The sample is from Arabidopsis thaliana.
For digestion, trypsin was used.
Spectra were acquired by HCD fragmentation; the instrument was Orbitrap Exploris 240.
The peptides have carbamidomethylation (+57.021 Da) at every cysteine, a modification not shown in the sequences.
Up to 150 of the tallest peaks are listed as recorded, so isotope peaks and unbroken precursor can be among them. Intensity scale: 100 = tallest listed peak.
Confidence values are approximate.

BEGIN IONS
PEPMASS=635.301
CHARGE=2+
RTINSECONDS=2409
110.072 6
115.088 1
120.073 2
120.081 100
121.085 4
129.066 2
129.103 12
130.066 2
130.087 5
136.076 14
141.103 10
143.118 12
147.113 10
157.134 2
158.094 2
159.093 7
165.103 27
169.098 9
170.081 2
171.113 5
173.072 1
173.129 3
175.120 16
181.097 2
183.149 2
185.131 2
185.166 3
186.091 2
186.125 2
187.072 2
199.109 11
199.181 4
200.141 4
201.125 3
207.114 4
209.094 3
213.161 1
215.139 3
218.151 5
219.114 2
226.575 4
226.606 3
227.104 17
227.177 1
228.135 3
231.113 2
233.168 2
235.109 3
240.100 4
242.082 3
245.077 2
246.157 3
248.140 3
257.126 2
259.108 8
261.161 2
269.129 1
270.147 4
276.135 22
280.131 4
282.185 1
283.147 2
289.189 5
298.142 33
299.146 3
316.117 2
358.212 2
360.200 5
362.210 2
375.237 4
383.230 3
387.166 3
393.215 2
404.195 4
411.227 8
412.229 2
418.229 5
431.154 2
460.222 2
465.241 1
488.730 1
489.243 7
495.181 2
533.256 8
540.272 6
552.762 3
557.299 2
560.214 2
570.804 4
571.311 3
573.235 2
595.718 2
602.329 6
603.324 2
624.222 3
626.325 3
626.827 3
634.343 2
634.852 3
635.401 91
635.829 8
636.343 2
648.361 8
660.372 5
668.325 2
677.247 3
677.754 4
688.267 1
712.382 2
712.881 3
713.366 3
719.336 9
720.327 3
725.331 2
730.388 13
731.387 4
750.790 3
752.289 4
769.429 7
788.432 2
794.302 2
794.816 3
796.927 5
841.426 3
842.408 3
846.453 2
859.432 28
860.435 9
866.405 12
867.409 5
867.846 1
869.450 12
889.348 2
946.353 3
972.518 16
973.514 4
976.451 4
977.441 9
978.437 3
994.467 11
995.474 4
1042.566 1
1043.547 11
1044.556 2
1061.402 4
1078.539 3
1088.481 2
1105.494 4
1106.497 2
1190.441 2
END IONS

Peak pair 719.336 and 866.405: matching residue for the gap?
A residue mass of 147.068, that of phenylalanine (F), matches the observed gap of 147.069.

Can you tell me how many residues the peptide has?
It contains 10 residues.

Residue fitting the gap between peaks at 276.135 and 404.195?
The difference is 128.060, which corresponds to glutamine (Q), residue mass 128.059.

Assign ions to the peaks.
y1 at 147.113, y2 at 218.151, y3 at 289.189, y4 at 418.229, y5 at 533.256, y6 at 719.336, y7 at 866.405, y8 at 994.467, b2 at 276.135, b3 at 404.195, y1-H2O at 129.103, y1-NH3 at 130.087, y2-H2O at 200.141, y2-NH3 at 201.125, y8-H2O at 976.451, y8-NH3 at 977.441, y8-H2O(2+) at 488.730, y9-H2O(2+) at 552.762, b2-NH3 at 259.108, b3-NH3 at 387.166, b5-NH3 at 720.327, a2 at 248.140, int DEA at 316.117, int WDE at 431.154, imm. F at 120.081, imm. W at 159.093, imm. F M+1 at 121.085, y7 M+1 at 867.409, y8-NH3 M+1 at 978.437, y8 M+1 at 995.474

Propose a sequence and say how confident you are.
FQQFWDEAAK (secure, 99%)
Another precursor seems to contribute: GLFSFYEDGHQECCR/3 at m/z 635.60, with b2 at 171.113, y1 at 175.120, y3 at 495.181, y4 at 624.222, y5 at 752.289, y6 at 889.348, y9 at 1190.441